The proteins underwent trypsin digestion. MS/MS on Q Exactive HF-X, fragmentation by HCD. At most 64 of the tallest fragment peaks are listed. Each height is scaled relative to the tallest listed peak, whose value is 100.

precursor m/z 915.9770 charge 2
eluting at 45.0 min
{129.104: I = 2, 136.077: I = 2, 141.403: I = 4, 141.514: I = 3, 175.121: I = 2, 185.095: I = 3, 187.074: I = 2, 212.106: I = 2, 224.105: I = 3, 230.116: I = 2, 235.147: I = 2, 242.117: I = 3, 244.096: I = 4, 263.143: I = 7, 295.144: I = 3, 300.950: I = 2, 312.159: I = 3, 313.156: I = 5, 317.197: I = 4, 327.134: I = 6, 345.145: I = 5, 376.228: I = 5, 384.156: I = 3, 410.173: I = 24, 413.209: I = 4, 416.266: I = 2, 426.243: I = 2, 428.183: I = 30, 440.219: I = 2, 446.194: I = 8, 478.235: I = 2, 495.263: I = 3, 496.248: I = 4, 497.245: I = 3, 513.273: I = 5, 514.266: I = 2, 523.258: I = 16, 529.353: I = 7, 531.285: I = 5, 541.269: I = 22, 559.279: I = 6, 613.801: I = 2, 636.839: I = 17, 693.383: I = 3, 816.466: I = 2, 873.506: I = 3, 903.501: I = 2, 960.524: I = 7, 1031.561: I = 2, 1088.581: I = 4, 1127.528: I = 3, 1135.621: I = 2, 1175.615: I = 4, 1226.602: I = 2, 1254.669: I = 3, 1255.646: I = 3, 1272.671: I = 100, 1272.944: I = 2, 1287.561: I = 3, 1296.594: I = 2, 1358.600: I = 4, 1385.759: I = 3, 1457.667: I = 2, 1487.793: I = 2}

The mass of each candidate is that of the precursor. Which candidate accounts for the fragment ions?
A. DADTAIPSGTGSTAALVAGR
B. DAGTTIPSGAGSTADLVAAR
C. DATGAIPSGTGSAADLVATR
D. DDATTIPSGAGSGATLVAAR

Answer: B (DAGTTIPSGAGSTADLVAAR). Per candidate, the matched b and y ions number 2 for A, 19 for B, 7 for C and 4 for D.

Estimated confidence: near certain
Peak labels: 175.121 -> y1, 185.095 -> internal-PS, 187.074 -> b2, 212.106 -> internal-AGT-18, 224.105 -> internal-PSG-18, 230.116 -> internal-AGT, 242.117 -> internal-PSG, 244.096 -> b3, 313.156 -> internal-PSGA, 317.197 -> y3, 327.134 -> b4-18, 345.145 -> b4, 416.266 -> y4, 428.183 -> b5-18, 446.194 -> b5, 529.353 -> y5, 531.285 -> a6, 541.269 -> b6-18, 559.279 -> b6, 636.839 -> y14^2, 693.383 -> y15^2, 816.466 -> y8, 903.501 -> y9, 960.524 -> y10, 1031.561 -> y11, 1088.581 -> y12, 1175.615 -> y13, 1254.669 -> y14-18, 1255.646 -> y14-17, 1272.671 -> y14, 1385.759 -> y15